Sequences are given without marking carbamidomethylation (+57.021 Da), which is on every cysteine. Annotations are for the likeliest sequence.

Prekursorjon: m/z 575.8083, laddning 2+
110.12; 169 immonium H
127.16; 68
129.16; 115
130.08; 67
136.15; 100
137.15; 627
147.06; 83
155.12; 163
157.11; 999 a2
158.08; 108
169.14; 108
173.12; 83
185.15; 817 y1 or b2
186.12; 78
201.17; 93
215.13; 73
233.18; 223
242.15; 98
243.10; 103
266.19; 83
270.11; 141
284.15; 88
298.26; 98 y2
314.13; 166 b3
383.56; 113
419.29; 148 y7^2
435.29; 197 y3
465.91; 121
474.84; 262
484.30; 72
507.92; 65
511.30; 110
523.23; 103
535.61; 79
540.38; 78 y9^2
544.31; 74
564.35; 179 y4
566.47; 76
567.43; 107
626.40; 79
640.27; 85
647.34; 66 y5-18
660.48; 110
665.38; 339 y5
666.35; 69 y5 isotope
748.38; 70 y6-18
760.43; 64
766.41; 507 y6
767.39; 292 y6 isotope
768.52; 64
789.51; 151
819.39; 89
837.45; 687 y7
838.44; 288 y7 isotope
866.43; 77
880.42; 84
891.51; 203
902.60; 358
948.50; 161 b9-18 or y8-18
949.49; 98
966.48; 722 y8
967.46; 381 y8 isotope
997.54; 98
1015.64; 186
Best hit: ALEATTEHIR[Label:13C(6)15N(4)]
Confidence in the match: 0.99
Mods: a heavy SILAC label on R10
Precursor error: +0.3 ppm
Share of listed intensity explained: 54%
From protein: Talin-1 (TLN1, Q9Y490)
Taxon: Homo sapiens
Measured neutral mass: 1149.602 Da
Stretches of unproven order: I9-R10

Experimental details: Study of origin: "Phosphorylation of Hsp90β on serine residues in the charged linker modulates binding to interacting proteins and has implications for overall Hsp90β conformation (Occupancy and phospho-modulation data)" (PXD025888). The origin of the sample is Homo sapiens. The mass spectrometer was Orbitrap Fusion. Low-resolution MS/MS; allow 0.5 m/z on fragment masses.